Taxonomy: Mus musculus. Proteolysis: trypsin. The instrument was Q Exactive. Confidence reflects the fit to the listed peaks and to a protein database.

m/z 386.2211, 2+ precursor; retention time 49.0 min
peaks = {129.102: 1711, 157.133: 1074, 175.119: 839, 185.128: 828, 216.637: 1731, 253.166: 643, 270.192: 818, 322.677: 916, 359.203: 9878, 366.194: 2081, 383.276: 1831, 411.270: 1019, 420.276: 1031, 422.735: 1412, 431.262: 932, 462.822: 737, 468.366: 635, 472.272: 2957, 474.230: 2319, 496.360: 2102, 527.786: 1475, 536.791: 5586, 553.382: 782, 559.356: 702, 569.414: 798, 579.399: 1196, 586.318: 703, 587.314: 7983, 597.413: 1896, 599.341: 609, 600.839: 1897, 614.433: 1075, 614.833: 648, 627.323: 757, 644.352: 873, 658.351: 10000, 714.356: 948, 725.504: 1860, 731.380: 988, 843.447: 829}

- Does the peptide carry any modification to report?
  No, none.

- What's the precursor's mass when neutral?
  Neutral mass = 2 × (m/z − 1.00728) = 770.428 Da.

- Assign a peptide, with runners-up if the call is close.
  LALDPSR (prob. 0.99)

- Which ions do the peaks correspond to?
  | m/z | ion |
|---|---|
| 157.133 | a2 |
| 175.119 | y1 |
| 185.128 | b2 |
| 359.203 | y3 |
| 474.230 | y4 |
| 587.314 | y5 |
| 658.351 | y6 |

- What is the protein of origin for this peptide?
  Alkaline phosphatase, tissue-nonspecific isozyme (Alpl, P09242), residues 276 to 282 (other genes whose proteins hold it: 2).

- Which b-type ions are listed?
  b2.